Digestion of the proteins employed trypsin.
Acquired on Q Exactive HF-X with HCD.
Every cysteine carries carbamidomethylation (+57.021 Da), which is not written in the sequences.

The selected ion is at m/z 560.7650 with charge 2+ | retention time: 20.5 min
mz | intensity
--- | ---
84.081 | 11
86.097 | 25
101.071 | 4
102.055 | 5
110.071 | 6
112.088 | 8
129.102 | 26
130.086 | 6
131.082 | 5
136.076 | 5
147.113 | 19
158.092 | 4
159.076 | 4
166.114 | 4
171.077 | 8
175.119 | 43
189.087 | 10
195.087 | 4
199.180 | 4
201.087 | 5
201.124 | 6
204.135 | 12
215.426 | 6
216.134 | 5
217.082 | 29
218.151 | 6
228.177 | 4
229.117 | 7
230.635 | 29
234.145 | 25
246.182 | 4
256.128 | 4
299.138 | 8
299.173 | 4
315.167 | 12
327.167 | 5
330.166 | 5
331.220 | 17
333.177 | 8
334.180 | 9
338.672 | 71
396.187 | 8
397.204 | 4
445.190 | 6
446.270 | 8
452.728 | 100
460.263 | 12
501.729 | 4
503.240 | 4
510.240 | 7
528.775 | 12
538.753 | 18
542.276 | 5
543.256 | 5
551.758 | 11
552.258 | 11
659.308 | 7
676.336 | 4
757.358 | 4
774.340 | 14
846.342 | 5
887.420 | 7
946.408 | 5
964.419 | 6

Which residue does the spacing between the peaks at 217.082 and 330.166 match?
The separation is 113.084, consistent with leucine or isoleucine (L/I) at residue mass 113.084.

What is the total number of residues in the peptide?
It contains 9 residues.

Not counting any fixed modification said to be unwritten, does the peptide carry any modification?
No, none to report.

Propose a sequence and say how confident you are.
TDLDTDERR [very high]

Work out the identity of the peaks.
y1 at 175.119, y2 at 331.220, y3 at 460.263, y5 at 676.336, y5 2+ at 338.672, y6 2+ at 396.187, y7 2+ at 452.728, y8 2+ at 510.240, b2 at 217.082, b3 at 330.166, b4 at 445.190, b8 at 946.408, y1-NH3 at 158.092, y5-NH3 at 659.308, y6-NH3 at 774.340, y7-NH3 at 887.420, y8-NH3 2+ at 501.729, a2 at 189.087, parent-H2O 2+ at 551.758, int(DL-CO) at 201.124, int(DL) at 229.117, imm. L/I at 86.097, imm. E at 102.055, imm. R-NH3 at 112.088, parent-H2O 2+ isotope at 552.258

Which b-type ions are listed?
b2, b3, b4 and b8.

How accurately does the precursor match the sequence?
m/z (calc) = 560.7651; error = -0.2 ppm.

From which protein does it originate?
Dehydroascorbate reductase (DHAR, D7FWB3), residues 140 to 148.